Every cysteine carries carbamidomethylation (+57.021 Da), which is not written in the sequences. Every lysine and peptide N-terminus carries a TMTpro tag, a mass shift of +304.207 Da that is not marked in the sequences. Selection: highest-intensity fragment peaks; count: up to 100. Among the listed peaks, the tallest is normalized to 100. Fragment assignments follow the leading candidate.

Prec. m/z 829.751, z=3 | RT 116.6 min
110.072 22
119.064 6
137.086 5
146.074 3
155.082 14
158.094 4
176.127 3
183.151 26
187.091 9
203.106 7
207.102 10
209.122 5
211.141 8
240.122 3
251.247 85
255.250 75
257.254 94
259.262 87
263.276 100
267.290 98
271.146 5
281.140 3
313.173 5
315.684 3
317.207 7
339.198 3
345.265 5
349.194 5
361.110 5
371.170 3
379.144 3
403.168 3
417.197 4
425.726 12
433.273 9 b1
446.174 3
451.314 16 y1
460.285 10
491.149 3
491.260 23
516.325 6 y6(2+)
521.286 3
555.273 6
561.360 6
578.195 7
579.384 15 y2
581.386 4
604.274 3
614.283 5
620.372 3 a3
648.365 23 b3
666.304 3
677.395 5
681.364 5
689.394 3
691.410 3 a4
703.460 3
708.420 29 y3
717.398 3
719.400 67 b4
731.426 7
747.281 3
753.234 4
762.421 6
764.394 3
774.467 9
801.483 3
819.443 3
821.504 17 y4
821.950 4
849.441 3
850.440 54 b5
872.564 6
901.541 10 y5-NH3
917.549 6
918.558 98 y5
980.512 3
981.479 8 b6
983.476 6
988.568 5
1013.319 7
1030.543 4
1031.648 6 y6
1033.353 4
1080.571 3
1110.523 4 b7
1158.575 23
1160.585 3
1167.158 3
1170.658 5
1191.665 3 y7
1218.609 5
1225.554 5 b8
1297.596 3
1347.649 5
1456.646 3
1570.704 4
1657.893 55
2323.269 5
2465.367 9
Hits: {"QSQAMMEDACLPLEQK": "99%"}
Mods: only the fixed ones
Bond coverage: 14 of 15
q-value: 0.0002
Observed mass: 2486.231 Da

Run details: Sample from Cricetulus griseus. Digested with trypsin. Mass spectrometer used: timsTOF Pro.